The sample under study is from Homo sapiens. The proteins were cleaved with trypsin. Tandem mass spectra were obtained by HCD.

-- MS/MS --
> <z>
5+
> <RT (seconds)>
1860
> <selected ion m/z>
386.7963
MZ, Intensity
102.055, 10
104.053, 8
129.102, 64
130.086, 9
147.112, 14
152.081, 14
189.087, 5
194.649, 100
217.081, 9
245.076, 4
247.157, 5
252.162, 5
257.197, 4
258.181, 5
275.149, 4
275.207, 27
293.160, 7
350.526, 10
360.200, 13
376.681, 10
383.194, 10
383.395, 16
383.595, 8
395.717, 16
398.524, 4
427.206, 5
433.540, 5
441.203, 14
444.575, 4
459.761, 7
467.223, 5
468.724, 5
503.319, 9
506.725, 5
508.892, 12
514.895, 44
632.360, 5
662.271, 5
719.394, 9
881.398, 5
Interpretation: (+42.01)-HLKSEDEMKASEDLKK
Certainty: 0.99
PTMs: acetylation on the N-terminus
Molecular formula: C81H136N22O30S
Monoisotopic mass: 1928.9513 Da
Error: -3.2 ppm
Protein's organism: Homo sapiens
Assigned peaks: 147.112 -> y1, 275.207 -> y2, 194.649 -> y3++, 503.319 -> y4, 252.162 -> y4++, 632.360 -> y5, 719.394 -> y6, 360.200 -> y6++, 395.717 -> y7++, 459.761 -> y8++, 350.526 -> y9+++, 293.160 -> b2, 376.681 -> b6++, 881.398 -> b7, 441.203 -> b7++, 506.725 -> b8++, 433.540 -> b11+++, 514.895 -> b13+++, 129.102 -> y1-H2O, 130.086 -> y1-NH3, 257.197 -> y2-H2O, 258.181 -> y2-NH3, 275.149 -> b2-H2O, 152.081 -> a1, 383.194 -> parent-H2O^5, 383.395 -> parent-NH3^5, 189.087 -> int. SE-CO, 217.081 -> int. SE, 245.076 -> int. ED, 102.055 -> immonium E, 104.053 -> immonium M, 383.595 -> parent-NH3^5 iso1